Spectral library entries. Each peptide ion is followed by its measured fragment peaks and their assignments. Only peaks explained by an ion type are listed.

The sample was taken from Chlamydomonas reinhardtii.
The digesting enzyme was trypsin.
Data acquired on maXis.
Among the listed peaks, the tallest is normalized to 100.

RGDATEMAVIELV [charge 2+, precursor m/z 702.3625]
231.17	38	y2
522.76	33	b10²⁺
630.28	88	b6
761.33	49	b7
804.37	47	a8
832.36	100	b8
931.43	64	b9
1173.54	55	b11
Probability: 99%

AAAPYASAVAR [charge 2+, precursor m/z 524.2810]
143.08	38	b2
229.13	10	y2-NH3
329.18	10	int ASAV
332.16	37	int APY
417.72	80	y8²⁺
503.29	26	y5
574.33	100	y6
737.39	79	y7
834.45	69	y8
Probability: 99%

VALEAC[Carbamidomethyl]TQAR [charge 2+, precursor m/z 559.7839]
143.12	15	a2
157.13	13	int AL-CO
171.11	39	b2
175.12	15	y1
185.13	14	int AL
200.10	3	int QA
215.14	11	int LE-CO
229.13	5	y2-NH3
243.13	21	int LE
246.15	10	y2
284.19	7	b3
301.15	5	int TQA
314.17	7	int ALE
357.19	7	y3-NH3
361.11	3	int EAC[Carbamidomethyl]
374.21	10	y3
385.24	6	a4
413.24	6	b4
457.25	4	y4-H2O
474.20	3	int LEAC[Carbamidomethyl]
474.73	9	y8²⁺
475.26	25	y4
618.27	5	y5-NH3
635.29	38	y5
689.31	9	y6-NH3
706.33	100	y6
817.36	9	y7-H2O
835.37	80	y7
931.43	4	y8-NH3
948.45	32	y8
1002.46	3	y9-NH3
1019.49	20	y9
Probability: 99%

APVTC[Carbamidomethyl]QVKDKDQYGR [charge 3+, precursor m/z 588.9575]
141.10	15	a2
169.09	20	b2
240.17	10	a3
268.16	13	b3
390.15	21	int TC[Carbamidomethyl]Q
395.20	23	y3
489.21	19	int VTC[Carbamidomethyl]Q
505.26	19	y8²⁺
523.27	29	y4
565.28	100	y14³⁺
610.31	15	y10-NH3²⁺
618.81	15	y10²⁺
638.29	29	y5
690.32	15	y11-NH3²⁺
698.83	37	y11²⁺
749.35	62	y12²⁺
766.40	12	y6
767.38	14	b13²⁺
798.90	30	y13²⁺
799.40	43	y13²⁺ 13C
847.42	11	y14²⁺
881.41	29	y7
1009.50	27	y8
1109.59	9	b10-H2O
Probability: 99%